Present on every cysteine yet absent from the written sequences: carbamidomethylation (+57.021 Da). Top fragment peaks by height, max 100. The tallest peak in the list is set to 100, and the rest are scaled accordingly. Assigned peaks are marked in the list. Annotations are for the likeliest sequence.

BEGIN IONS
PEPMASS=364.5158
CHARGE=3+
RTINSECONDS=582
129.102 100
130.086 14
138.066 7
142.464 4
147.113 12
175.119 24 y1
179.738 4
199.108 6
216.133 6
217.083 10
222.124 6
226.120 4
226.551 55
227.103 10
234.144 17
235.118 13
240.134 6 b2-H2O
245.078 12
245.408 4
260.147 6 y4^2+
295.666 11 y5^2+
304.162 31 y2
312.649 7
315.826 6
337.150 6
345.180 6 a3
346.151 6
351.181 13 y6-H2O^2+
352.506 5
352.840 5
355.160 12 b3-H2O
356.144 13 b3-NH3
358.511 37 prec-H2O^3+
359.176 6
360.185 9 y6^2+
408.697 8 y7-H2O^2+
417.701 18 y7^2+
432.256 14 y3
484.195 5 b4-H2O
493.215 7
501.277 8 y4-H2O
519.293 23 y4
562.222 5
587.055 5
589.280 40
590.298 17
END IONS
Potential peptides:
1. EKDEASKER, probability 99%
Molecular formula: C43H74N14O19
Calculated monoisotopic mass: 1090.5255 Da
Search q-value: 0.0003
Protein match: Clp R domain-containing protein (FOMPIDRAFT_1021990, S8G200)
Residues: 450-458
Observed mass: 1090.526 Da
Order not shown by the fragments: E1-K2

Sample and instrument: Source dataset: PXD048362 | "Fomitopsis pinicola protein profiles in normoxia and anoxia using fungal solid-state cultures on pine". Taxonomy: Fomitopsis pinicola. Proteins were cut into peptides with trypsin. The experiment used Orbitrap Exploris 480 as its mass spectrometer.